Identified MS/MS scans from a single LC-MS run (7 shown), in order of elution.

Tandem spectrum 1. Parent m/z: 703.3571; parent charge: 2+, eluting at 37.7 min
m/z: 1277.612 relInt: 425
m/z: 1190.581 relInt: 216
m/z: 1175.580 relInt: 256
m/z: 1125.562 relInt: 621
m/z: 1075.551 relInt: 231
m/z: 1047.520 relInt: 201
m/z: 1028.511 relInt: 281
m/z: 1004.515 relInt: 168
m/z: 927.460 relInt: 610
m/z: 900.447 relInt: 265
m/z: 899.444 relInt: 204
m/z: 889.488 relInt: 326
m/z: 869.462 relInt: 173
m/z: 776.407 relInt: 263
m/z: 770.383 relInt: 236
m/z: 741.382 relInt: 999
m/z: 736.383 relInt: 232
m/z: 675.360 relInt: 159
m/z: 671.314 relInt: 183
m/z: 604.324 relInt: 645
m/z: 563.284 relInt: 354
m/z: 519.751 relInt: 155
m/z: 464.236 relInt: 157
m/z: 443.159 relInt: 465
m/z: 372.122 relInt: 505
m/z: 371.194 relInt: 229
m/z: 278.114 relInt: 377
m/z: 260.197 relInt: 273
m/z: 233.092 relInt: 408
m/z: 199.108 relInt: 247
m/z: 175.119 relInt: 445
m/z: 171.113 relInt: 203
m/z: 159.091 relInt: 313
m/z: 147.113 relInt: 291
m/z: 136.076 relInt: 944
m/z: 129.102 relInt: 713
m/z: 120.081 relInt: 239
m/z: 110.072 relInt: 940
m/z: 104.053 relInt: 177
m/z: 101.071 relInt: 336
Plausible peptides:
- KSDADLTWNSLR (confidence 99%)
Annotated peaks: imm W (159.091), y1+ (175.119), b2-NH3+ (199.108), y5+ (675.360), y6+ (776.407), y7+ (889.488), y8+ (1004.515), y9+ (1075.551), y10+ (1190.581), y11+ (1277.612)
Apparently also in the isolation window: YNPTWHC[Carbamidomethyl]IVGR (2+, m/z 701.84): b2+ (278.114), y5+ (604.324), y6+ (741.382), y7+ (927.460), y8+ (1028.511), y9+ (1125.562)

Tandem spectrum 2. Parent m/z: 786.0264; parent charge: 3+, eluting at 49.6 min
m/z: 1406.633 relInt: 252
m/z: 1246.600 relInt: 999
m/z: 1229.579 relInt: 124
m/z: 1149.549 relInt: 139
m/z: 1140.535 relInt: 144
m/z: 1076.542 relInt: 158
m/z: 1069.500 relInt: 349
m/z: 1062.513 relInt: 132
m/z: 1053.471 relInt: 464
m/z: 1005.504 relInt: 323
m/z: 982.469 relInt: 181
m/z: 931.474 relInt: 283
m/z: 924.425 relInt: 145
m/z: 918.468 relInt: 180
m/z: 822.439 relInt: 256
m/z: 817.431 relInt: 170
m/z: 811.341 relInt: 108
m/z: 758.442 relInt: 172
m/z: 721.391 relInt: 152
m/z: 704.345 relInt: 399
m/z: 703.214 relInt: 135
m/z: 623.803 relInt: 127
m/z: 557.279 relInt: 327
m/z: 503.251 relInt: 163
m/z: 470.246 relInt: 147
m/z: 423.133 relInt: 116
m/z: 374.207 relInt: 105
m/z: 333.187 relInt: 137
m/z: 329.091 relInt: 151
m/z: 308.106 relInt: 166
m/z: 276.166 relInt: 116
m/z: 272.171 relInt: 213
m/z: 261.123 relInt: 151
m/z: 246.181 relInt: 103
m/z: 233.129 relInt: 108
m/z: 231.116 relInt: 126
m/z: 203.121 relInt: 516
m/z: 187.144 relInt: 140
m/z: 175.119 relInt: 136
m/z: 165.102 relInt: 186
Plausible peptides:
- FC[Carbamidomethyl]DKPYLEYASC[Carbamidomethyl]TNTM[Oxidation]IVK (confidence 99%)
Annotated peaks: y2+ (246.181), b2+ (308.106), internal PYL (374.207), b3+ (423.133), internal PYLE (503.251), y6+ (721.391), y7-CH4SO+ (758.442), b6+ (811.341), y7+ (822.439), y8-CH4SO+ (918.468), b7+ (924.425), y8+ (982.469), y9-CH4SO+ (1005.504), b8+ (1053.471), y9+ (1069.500), y10-CH4SO+ (1076.542), y10+ (1140.535)

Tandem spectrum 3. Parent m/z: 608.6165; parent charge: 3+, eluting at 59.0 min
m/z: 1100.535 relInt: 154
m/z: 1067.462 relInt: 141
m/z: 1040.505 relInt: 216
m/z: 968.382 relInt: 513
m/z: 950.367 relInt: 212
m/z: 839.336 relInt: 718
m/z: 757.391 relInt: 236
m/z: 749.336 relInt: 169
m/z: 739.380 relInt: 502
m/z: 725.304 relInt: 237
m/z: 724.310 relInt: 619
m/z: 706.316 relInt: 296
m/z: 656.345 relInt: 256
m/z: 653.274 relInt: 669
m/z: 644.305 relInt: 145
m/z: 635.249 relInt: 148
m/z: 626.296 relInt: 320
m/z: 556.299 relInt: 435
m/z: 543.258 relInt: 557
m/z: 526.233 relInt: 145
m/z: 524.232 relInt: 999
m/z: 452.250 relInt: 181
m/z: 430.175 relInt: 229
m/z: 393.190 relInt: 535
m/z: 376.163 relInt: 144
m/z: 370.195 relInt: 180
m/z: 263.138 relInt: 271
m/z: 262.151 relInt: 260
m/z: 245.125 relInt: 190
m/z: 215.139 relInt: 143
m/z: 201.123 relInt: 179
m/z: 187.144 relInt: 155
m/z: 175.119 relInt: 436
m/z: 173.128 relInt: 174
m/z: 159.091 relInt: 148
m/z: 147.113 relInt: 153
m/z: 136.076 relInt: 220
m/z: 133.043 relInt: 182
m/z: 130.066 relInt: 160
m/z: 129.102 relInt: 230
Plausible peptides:
- IPTAC[Carbamidomethyl]ITVEDAEMMSR (confidence 99%)
Annotated peaks: imm C(cam) (133.043), internal TV-CO (173.128), y1+ (175.119), internal IT-CO (187.144), internal TV (201.123), internal IT (215.139), y2-NH3+ (245.125), y2+ (262.151), y3-NH3+ (376.163), y3+ (393.190), internal PTAC[Carbamidomethyl] (430.175), y4+ (524.232), b5+ (543.258), internal PTAC[Carbamidomethyl]IT (644.305), y5+ (653.274), b6+ (656.345), y6+ (724.310), b7-H2O+ (739.380), b7+ (757.391), y7+ (839.336), y8-H2O+ (950.367), y8+ (968.382), b10+ (1100.535)

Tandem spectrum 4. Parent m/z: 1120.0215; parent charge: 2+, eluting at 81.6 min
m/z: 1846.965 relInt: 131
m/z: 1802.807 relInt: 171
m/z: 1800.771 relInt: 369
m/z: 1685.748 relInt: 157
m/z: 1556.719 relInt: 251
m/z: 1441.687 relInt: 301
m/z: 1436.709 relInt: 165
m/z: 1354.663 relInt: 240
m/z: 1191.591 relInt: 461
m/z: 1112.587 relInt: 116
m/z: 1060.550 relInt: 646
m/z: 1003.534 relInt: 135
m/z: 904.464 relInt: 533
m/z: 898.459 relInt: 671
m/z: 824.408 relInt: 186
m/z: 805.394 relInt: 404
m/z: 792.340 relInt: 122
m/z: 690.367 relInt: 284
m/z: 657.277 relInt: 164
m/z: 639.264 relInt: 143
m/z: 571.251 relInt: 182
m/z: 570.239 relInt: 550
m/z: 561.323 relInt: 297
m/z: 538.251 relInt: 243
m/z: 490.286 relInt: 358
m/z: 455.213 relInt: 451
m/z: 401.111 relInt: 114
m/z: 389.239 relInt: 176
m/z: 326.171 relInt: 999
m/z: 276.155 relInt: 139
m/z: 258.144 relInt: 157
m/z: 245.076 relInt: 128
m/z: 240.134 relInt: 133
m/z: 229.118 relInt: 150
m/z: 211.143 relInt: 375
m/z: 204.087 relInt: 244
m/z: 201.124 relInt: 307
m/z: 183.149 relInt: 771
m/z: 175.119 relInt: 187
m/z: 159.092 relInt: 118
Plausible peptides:
- DLPIDEDSYMGVVDEATLEK (confidence 99%)
Annotated peaks: internal LP-CO (183.149), a2+ (201.124), internal LP (211.143), b2+ (229.118), internal DE (245.076), y2-H2O+ (258.144), y2+ (276.155), b3+ (326.171), y3+ (389.239), internal PIDE (455.213), y4+ (490.286), y5+ (561.323), internal PIDED (570.239), internal PIDEDS (657.277), y6+ (690.367), y7+ (805.394), y8+ (904.464), y9+ (1003.534), y10+ (1060.550), y11+ (1191.591), y12+ (1354.663), y13+ (1441.687), y14+ (1556.719), y15+ (1685.748), y16+ (1800.771)

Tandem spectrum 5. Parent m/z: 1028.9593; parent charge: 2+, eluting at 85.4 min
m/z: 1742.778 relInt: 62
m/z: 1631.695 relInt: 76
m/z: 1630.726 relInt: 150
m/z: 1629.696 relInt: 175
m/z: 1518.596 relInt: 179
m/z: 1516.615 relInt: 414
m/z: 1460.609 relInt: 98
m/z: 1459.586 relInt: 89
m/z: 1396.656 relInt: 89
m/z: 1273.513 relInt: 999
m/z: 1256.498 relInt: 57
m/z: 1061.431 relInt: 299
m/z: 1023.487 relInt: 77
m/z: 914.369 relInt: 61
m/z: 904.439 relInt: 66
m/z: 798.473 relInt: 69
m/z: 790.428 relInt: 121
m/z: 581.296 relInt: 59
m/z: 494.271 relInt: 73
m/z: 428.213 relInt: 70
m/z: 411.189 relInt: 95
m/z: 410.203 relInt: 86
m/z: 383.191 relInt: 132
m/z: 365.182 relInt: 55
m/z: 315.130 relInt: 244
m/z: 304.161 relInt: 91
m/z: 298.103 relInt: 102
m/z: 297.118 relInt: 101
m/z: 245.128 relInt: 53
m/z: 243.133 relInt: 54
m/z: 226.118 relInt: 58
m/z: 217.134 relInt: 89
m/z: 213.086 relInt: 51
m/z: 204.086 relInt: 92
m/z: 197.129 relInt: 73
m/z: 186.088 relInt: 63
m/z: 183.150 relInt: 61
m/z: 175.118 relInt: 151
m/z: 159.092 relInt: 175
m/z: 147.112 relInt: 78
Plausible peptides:
- QGEILGWPDFSC[Carbamidomethyl]SFEER (confidence 99%)
Annotated peaks: imm W (159.092), y1+ (175.118), b2+ (186.088), internal PD (213.086), internal EI (243.133), b3-H2O+ (297.118), b3-NH3+ (298.103), y2+ (304.161), b3+ (315.130), b4-H2O+ (410.203), b4-NH3+ (411.189), b4+ (428.213), b6-NH3+ (581.296), y7+ (914.369), y8+ (1061.431), y10-NH3+ (1256.498), y10+ (1273.513), y11+ (1459.586), b13-NH3+ (1460.609), y12+ (1516.615), y13+ (1629.696), y14+ (1742.778)

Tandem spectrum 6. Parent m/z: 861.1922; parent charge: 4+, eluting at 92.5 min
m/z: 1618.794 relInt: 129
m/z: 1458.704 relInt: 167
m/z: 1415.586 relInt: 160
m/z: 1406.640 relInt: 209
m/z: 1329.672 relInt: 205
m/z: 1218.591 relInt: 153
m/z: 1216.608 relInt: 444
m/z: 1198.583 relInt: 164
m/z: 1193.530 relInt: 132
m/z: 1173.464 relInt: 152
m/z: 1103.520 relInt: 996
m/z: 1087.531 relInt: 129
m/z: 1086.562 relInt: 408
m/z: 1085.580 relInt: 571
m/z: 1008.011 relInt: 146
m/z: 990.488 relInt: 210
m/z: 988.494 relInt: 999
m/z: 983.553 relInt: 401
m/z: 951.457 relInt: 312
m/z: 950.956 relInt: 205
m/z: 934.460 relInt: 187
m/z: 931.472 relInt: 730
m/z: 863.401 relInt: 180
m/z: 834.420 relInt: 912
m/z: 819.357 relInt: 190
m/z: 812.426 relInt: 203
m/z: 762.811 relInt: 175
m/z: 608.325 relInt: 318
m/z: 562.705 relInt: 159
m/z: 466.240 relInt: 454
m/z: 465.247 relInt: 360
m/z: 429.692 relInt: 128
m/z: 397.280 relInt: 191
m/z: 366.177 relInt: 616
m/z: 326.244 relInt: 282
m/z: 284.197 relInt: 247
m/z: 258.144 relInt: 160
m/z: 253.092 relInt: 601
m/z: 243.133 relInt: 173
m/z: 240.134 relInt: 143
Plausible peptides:
- IVLAVYDLHLNC[Carbamidomethyl]DKESLEIIDGPPESSSSLK (confidence 90%)
Annotated peaks: internal KE-H2O (240.134), internal LE (243.133), internal KE (258.144), internal VLA (284.197), b3+ (326.244), internal DLH (366.177), b4+ (397.280), y9++ (466.240), y6+ (608.325), y8+ (834.420), y9+ (931.472), y10+ (988.494), y11+ (1103.520), y12-H2O+ (1198.583), y12+ (1216.608)

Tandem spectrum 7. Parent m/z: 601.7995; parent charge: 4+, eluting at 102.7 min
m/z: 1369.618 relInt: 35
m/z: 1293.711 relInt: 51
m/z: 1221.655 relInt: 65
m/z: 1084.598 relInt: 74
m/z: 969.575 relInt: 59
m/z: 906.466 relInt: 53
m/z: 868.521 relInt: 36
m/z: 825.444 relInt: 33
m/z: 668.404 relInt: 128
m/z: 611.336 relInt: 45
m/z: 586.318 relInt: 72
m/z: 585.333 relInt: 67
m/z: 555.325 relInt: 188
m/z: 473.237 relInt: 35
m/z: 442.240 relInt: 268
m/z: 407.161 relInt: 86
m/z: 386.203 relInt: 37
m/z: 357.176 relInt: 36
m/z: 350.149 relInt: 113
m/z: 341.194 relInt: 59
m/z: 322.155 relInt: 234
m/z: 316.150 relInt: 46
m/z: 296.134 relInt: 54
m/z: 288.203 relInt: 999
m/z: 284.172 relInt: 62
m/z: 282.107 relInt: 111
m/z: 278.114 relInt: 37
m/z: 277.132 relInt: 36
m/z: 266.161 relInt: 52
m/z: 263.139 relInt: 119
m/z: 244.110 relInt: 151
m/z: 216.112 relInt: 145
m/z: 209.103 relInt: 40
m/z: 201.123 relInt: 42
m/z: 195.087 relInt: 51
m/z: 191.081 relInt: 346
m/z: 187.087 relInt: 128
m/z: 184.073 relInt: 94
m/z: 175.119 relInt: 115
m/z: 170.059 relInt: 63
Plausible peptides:
- YWGWYNEIAHDTSLLITGHK (confidence 99%)
Annotated peaks: y2-H2O+ (266.161), y2+ (284.172), internal TGH (296.134), a2+ (322.155), y3+ (341.194), b2+ (350.149), internal NEI (357.176), y4+ (442.240), y5+ (555.325), y11++ (611.336), y6+ (668.404), y8+ (868.521), y16++ (906.466), y9+ (969.575), y10+ (1084.598), y11+ (1221.655)

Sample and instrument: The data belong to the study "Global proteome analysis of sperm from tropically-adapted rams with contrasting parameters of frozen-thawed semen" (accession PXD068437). The sample comes from Ovis aries. Label-free shotgun proteomics of sperm from tropically adapted hair rams classified as high or low semen freezability based on the loss of post-thaw motility. Each ram contributed two pooled sperm samples, from odd- and even-numbered collection days, each run in technical duplicate. The aim was to find proteins linked to sperm cryotolerance. Sample details: strain: hair sheep. The protease used was trypsin. Instrument used: Q Exactive Plus.